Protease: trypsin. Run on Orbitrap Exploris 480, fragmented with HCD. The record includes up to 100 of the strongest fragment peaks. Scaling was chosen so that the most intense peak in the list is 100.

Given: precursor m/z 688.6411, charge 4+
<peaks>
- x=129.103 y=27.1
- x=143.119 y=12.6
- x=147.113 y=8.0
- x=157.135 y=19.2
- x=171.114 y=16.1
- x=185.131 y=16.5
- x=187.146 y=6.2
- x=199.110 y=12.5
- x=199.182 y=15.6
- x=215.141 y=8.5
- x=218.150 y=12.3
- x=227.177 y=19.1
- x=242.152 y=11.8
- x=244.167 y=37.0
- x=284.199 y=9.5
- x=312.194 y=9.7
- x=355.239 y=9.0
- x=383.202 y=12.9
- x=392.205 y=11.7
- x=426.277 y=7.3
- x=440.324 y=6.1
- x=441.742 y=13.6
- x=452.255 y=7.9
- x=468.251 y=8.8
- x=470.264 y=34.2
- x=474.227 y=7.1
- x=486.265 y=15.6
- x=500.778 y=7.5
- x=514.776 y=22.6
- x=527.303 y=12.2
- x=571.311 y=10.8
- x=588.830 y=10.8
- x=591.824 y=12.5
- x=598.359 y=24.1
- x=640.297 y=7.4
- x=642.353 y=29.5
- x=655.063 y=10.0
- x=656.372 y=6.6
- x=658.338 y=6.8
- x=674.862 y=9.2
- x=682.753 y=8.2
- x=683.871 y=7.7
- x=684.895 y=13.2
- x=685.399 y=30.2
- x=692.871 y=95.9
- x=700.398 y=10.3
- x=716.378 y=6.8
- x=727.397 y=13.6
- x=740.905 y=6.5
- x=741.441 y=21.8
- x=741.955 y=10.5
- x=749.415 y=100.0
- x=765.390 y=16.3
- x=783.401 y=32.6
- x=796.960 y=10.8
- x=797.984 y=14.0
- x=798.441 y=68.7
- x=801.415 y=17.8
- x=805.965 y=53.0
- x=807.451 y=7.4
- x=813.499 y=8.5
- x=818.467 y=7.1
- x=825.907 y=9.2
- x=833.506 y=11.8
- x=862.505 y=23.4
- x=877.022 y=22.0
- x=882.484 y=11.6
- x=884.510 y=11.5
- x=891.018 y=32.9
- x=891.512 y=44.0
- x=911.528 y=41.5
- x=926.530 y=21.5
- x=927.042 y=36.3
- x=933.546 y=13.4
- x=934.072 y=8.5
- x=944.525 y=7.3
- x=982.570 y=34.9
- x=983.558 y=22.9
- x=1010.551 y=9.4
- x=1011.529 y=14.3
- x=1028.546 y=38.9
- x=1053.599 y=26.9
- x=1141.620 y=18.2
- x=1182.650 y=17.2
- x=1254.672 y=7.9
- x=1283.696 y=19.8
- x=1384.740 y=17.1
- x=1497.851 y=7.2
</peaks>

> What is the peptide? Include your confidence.
IALQNSSSVAGLLLTTEAAIAEKPEPK
Estimated confidence: 99%

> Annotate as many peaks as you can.
y1-H2O at 129.103 | int(VA-CO) at 143.119 | y1 at 147.113 | a2 at 157.135 | int(VA) at 171.114 | b2 at 185.131 | int(LT-CO) at 187.146 | int(LL-CO) at 199.182 | int(LT) at 215.141 | int(LL) at 227.177 | int(LQ) at 242.152 | y2 at 244.167 | int(GLL) at 284.199 | int(AGLL) at 355.239 | b4 at 426.277 | y4-H2O at 452.255 | y4 at 470.264 | y10++ at 527.303 | y11++ at 591.824 | y5 at 598.359 | y12++ at 642.353 | y13-H2O++ at 683.871 | y13++ at 692.871 | y6 at 727.397 | y14-NH3++ at 740.905 | y14++ at 749.415 | b8-H2O at 783.401 | y15-H2O++ at 796.960 | y7 at 798.441 | b8 at 801.415 | y15++ at 805.965 | y16++ at 862.505 | b9-H2O at 882.484 | y17++ at 891.018 | y17++ iso1 at 891.512 | y8 at 911.528 | y18++ at 926.530 | y9 at 982.570 | b11-NH3 at 1011.529 | b11 at 1028.546 | y10 at 1053.599 | b12 at 1141.620 | y11 at 1182.650 | b25++ at 1254.672 | y12 at 1283.696 | y13 at 1384.740

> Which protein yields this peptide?
Chaperonin GroEL (groL, A0A4V0YRB5, Solidesulfovibrio carbinolicus), residues 502 to 528.

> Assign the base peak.
The ion observed at m/z 749.415 is y14++. It represents the last 14 residues (LTTEAAIAEKPEPK), charge 2+.

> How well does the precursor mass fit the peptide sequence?
Taking 688.6339 as the calculated m/z, the error equals +10.4 ppm.

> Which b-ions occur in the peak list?
b2, b4, b8, b11, b12 and b25.